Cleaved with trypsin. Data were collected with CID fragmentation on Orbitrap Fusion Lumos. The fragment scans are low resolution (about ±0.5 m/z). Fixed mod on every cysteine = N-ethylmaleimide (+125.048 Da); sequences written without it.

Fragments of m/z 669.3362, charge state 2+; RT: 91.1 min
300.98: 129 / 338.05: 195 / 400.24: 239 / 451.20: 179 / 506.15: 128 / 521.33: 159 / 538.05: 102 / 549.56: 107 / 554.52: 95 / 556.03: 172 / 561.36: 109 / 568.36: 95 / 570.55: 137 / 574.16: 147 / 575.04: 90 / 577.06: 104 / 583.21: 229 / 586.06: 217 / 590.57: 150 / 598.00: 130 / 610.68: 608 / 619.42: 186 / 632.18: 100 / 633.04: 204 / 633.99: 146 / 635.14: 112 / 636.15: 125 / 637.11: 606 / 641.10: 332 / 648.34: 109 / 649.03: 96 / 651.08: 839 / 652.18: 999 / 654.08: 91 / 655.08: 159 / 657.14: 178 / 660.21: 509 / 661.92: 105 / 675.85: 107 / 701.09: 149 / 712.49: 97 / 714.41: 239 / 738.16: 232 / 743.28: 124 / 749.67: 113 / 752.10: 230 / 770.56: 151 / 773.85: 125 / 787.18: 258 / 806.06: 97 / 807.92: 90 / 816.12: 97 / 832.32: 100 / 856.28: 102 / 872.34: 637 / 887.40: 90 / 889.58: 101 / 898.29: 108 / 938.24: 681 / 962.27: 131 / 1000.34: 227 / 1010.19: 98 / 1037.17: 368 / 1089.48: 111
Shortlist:
- ATQVWDWLYR [confident, 99%]
Formula: C64H88N16O16
Theoretical neutral mass: 1336.6564 Da
Intensity explained: 29%
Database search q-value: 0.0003
Observed mass: 1336.658 Da
Order taken from the database: A1-T2, Y9-R10
Fragment matches: [(938.24, "y6+"), (637.11, "y4+"), (660.21, "p-H2O++"), (1037.17, "y7+"), (752.10, "y5+"), (583.21, "y8++"), (1000.34, "b8+"), (586.06, "b5+"), (338.05, "y2+"), (451.20, "y3+"), (701.09, "b6+"), (300.98, "b3+"), (887.40, "b7+")]